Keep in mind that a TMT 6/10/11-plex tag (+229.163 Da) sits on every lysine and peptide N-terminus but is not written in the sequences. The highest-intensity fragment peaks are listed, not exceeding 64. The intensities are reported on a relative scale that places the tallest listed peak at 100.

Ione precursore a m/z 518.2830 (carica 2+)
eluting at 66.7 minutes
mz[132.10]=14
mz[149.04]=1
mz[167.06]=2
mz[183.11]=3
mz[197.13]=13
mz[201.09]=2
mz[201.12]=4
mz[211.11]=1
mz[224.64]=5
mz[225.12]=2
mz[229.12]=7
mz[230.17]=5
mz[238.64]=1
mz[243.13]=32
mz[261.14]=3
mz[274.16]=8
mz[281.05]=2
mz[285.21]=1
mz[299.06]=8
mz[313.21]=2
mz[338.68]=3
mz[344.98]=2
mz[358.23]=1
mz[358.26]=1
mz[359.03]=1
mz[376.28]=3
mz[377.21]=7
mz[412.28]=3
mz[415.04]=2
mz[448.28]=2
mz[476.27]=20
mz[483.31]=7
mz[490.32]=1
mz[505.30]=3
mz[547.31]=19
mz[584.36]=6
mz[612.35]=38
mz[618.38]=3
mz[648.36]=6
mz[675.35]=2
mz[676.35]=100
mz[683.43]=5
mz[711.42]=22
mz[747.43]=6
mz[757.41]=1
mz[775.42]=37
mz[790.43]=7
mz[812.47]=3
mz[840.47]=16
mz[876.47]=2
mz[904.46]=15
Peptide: M(ox)VAEVEL
P(correct): 0.99
Also possible: none in contention
Formula: C42[13C]4H79N8[15N]O15S
Precursor mass error: -0.6 ppm
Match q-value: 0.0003
Measured neutral mass: 1034.551 Da
Explained peaks:
ion	m/z
y1	132.10
int. AE	201.09
int. EV-CO	201.12
int. EV-H2O	211.11
int. EV	229.12
whole tag	230.17
y2-H2O	243.13
y2	261.14
b1	377.21
b2-CH4SO	412.28
a2	448.28
b2	476.27
b3-CH4SO	483.31
b3	547.31
b4-CH4SO	612.35
a4	648.36
b4	676.35
b5-CH4SO	711.42
a5	747.43
b5-H2O	757.41
b5	775.42
b6-CH4SO	840.47
a6	876.47
b6	904.46

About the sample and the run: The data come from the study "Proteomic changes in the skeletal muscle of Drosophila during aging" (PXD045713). Source species: Drosophila melanogaster. Experimental condition: run type: fraction series; strain: w1118; material: thorax (skeletal muscle), male; mixed conditions: age 1 week and 8 weeks; fraction: 10. Protease used: trypsin. The instrument was Orbitrap Fusion, and the fragmentation method was HCD.